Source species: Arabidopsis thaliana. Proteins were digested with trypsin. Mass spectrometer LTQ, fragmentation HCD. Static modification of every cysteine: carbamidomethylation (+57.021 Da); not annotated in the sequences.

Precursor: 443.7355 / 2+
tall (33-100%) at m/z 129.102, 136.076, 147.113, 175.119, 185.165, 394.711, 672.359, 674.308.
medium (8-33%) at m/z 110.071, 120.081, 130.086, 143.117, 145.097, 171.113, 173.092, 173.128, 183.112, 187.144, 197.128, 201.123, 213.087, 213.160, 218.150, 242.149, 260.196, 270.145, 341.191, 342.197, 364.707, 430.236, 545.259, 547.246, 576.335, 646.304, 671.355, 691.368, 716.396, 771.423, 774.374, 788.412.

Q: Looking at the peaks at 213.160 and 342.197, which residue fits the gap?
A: Subtraction gives 129.037, which matches the residue mass of glutamate (E) (129.043).

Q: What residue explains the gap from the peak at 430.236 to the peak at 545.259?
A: Between the peaks lies a gap of 115.023, matching aspartate (D), for which the residue mass is 115.027.

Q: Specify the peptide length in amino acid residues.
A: Residue count: 8.

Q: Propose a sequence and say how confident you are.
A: LVEDTPGR 95%

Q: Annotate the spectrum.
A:
y1 175.119
y4 430.236
y5 545.259
y6 674.308
b2 213.160
b3 342.197
a2 185.165

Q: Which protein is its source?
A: Vegetative storage protein 2 (VSP2, O82122), residues 245 to 252 (shared; other genes: 8).

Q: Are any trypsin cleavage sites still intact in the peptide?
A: Zero.